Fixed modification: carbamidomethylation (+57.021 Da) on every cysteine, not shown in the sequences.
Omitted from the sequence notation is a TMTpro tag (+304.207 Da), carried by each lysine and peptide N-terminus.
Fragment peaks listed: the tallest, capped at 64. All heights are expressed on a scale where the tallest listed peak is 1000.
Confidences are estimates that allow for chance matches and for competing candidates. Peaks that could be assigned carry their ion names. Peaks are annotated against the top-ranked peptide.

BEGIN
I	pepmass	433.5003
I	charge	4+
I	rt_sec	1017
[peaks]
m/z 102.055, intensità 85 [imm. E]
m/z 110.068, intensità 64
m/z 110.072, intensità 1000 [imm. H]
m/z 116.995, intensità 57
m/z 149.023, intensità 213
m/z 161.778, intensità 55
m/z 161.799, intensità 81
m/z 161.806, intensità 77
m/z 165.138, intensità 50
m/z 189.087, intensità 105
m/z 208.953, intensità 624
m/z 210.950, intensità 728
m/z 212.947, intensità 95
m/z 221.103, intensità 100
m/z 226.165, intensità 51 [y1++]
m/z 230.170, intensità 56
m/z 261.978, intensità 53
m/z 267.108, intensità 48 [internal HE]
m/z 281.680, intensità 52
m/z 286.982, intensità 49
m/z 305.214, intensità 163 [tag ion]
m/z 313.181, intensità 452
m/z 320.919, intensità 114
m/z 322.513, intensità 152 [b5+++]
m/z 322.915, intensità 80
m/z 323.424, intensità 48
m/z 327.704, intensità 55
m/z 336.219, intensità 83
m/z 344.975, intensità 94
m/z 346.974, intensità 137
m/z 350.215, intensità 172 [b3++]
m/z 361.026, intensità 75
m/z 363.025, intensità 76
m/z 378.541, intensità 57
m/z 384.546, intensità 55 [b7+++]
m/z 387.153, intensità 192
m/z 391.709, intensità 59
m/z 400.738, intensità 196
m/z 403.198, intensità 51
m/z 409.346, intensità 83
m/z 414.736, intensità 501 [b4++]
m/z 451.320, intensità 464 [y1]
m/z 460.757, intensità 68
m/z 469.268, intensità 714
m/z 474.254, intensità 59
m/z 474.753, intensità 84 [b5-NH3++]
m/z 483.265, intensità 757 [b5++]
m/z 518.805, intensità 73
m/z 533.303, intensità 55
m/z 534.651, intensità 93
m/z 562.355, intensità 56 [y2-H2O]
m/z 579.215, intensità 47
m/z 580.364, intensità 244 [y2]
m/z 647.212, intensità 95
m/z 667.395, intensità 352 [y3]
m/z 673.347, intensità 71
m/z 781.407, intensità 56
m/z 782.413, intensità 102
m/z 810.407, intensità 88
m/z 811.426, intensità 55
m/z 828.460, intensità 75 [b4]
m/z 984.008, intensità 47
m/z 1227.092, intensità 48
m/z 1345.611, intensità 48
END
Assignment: RTHEHVSEK (confidence 99%)
Intensity explained: 41% | Bond coverage: 6 of 8 | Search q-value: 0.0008 | Protein match: Isoform 5 of Calpastatin (CAST, P20810-5) | Residues the ladder does not order: R1-H3

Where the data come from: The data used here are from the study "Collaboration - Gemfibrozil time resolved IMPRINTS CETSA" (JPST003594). Sampled organism(s): Homo sapiens. Proteins were proteolysed with trypsin. Tandem mass spectra were obtained on Q Exactive by means of HCD fragmentation.